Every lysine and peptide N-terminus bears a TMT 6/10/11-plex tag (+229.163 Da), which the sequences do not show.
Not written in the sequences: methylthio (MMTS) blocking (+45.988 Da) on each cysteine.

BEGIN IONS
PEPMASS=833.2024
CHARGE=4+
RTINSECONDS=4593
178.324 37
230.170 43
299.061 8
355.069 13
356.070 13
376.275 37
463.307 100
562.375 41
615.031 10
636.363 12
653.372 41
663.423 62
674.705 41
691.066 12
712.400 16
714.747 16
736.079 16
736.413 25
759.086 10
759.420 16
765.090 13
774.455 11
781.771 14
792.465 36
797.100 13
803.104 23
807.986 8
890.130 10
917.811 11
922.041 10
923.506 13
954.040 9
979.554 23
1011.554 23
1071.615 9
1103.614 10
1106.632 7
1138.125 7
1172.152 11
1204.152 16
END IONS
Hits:
#1 EKSELKM[+15.9949]EIDDLASNMETVSK | 0.95
Monoisotopic mass: 3328.7917 Da
Precursor error: -3.4 ppm
Explained intensity: 65%
Bonds covered: 11 of 20
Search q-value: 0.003
Source protein: Myosin-4 (Myh4, Q5SX39)
Location: 1224-1244
Organism: Mus musculus
Observed mass: 3328.780 Da
Residues the ladder does not order: E1-D10
Assigned peaks: 230.170 intact tag, 376.275 y1, 463.307 y2, 562.375 y3, 636.363 b10^3+, 663.423 y4, 674.705 b11^3+, 712.400 b12^3+, 736.079 b13^3+, 736.413 b13^3+ 13C, 765.090 b14^3+, 774.455 y5-18, 792.465 y5, 803.104 b15^3+, 923.506 y6, 954.040 b10^2+, 1011.554 b11^2+, 1103.614 b13^2+, 1138.125 b14-18^2+, 1204.152 b15^2+

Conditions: The sample originates from Mus musculus. The protein sample was treated with trypsin for digestion. Mass spectrometer used: Orbitrap Fusion Lumos.